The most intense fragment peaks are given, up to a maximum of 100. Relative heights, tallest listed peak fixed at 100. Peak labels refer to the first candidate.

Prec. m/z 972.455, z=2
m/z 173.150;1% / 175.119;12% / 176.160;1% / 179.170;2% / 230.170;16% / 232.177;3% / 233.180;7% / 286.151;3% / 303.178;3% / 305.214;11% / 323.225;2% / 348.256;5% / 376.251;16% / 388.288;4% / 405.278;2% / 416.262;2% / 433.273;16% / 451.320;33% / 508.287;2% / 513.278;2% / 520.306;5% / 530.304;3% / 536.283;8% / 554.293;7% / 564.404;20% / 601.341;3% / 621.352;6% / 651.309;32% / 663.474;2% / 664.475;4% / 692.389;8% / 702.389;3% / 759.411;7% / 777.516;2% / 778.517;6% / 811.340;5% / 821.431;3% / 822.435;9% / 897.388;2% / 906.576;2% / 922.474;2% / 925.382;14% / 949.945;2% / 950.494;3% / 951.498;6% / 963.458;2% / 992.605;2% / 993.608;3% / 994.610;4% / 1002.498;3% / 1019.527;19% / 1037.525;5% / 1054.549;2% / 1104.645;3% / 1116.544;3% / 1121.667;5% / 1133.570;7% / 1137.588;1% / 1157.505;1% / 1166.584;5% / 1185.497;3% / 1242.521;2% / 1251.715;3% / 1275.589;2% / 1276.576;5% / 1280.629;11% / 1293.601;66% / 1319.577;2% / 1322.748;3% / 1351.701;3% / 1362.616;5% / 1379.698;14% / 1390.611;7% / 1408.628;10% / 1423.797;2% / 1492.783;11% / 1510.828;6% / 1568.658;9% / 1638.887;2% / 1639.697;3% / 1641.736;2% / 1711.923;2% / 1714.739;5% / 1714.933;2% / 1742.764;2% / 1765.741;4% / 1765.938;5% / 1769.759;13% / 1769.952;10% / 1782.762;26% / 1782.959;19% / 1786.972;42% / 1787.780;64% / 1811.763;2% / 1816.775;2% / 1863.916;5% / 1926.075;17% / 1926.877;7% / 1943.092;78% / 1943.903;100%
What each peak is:
175.119 y(1)
286.151 y(2)-NH3
303.178 y(2)
305.214 tag ion
348.256 a(1)
376.251 b(1)
416.262 y(3)
508.287 a(2)
513.278 y(4)-NH3
530.304 y(4)
536.283 b(2)
601.341 y(5)
651.309 b(3)
702.389 y(6)
759.411 y(7)
811.340 b(4)
897.388 a(5)
922.474 y(8)
925.382 b(5)
963.458 precursor-H2O 2+
1002.498 y(9)-NH3
1019.527 y(9)
1116.544 y(10)-NH3
1133.570 y(10)
1157.505 a(7)
1185.497 b(7)
1242.521 b(8)
1275.589 y(11)-H2O
1276.576 y(11)-NH3
1293.601 y(11)
1390.611 y(12)-H2O
1408.628 y(12)
1568.658 y(13)
1641.736 b(12)
1943.903 precursor
ID: [+304.2071]-AC[+57.0215]N[+0.9840]C[+57.0215]NPYGTANLQR
Confidence: near certain
Monoisotopic mass: 1942.8950 Da; Share of listed intensity explained: 40%; Cleavages seen: 13 of 13; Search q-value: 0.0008; From protein: Laminin subunit gamma-1 (LAMC1, A0A9F2N4C2); Organism: Python bivittatus; Measured neutral mass: 1942.895 Da

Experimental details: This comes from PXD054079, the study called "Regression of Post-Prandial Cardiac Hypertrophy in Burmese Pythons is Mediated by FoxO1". The biological material was derived from Python bivittatus. Recorded for this sample: material: heart ventricle tissue; mixed: pooled feeding timepoints (TMT multiplex). Proteins were digested with trypsin. MS/MS acquired on Q Exactive HF-X. Multiply charged fragments may be listed at their singly charged m/z, since the data were charge-deconvoluted.